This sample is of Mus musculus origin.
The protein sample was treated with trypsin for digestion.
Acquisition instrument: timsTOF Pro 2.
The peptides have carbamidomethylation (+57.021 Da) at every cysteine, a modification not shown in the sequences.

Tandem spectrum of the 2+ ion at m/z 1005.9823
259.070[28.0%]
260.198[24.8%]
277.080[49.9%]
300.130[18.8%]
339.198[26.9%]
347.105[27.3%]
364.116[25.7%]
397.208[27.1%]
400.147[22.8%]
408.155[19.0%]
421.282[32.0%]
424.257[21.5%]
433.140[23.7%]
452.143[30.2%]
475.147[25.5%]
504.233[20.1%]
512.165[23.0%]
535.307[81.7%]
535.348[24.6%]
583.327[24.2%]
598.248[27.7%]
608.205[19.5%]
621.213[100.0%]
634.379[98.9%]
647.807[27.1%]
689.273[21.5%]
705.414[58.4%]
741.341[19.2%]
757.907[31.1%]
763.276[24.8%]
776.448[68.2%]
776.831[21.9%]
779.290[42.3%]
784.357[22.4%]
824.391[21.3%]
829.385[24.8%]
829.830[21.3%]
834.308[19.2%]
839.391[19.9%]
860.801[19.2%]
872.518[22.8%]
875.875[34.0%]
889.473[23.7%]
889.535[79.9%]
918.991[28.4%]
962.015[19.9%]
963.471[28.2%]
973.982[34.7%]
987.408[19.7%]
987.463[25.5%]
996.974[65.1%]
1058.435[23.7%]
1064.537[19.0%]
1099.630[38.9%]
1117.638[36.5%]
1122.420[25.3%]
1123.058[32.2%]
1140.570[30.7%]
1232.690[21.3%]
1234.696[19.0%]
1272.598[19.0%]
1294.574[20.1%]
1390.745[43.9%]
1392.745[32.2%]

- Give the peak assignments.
  260.198 y2, 535.307 y5, 634.379 y6, 705.414 y7, 776.448 y8, 889.535 y9, 1117.638 y11, 1232.690 y12, 1390.745 y14, 277.080 b2, 364.116 b3, 621.213 b5, 779.290 b7, 1122.420 b10, 872.518 y9-NH3, 1099.630 y11-H2O, 259.070 b2-H2O, 475.147 b4-H2O, 973.982 prec-CH4SO++, 996.974 prec-H2O++

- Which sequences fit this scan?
  #1 M(+15.99)ESEQSADEVLAAVSTSLK	0.99

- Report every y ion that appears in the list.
  y2, y5, y6, y7, y8, y9, y11, y12 and y14.

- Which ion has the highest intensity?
  The ion b5 accounts for m/z 621.213: the first 5 residues (MESEQ), charge 1+.